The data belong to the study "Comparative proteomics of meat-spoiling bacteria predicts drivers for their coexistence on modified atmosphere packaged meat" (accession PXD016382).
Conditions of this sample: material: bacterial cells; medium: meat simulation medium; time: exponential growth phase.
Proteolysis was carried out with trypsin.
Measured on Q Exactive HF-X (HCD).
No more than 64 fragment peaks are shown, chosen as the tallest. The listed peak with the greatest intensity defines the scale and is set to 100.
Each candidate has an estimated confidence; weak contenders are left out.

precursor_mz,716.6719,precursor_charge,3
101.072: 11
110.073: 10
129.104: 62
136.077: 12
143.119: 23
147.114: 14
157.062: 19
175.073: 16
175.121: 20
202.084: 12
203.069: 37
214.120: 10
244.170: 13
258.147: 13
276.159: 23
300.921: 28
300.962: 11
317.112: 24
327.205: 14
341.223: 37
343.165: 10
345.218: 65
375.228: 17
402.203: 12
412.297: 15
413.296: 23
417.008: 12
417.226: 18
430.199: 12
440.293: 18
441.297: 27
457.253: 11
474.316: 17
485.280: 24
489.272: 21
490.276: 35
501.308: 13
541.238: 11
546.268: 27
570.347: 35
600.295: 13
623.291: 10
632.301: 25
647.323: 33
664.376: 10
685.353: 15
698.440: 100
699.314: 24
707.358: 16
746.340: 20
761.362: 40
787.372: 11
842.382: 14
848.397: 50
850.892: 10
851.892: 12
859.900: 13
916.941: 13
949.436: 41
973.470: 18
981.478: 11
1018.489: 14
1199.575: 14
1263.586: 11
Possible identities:
- SDNLQVHYNGATSNTENQR (prob. 99%)
Modified residues: none
Elemental formula: C86H134N30O35
Error: +14.5 ppm
Bonds covered: 11 of 18
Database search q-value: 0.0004
Precursor neutral mass: 2146.994 Da
Explained peaks:
- 848.397: y7
- 949.436: y8
- 761.362: y6
- 203.069: b2
- 341.223: internal-LQV
- 647.323: y5
- 546.268: y4
- 317.112: b3
- 746.340: y13²⁺
- 175.121: y1
- 417.226: y3
- 973.470: y17²⁺
- 175.073: a2
- 859.900: y15²⁺
- 430.199: b4
- 402.203: a4
- 136.077: imm. Y
- 541.238: b5-NH3
- 101.072: imm. Q
- 850.892: y15-H2O²⁺
- 110.073: imm. H
- 343.165: internal-DNL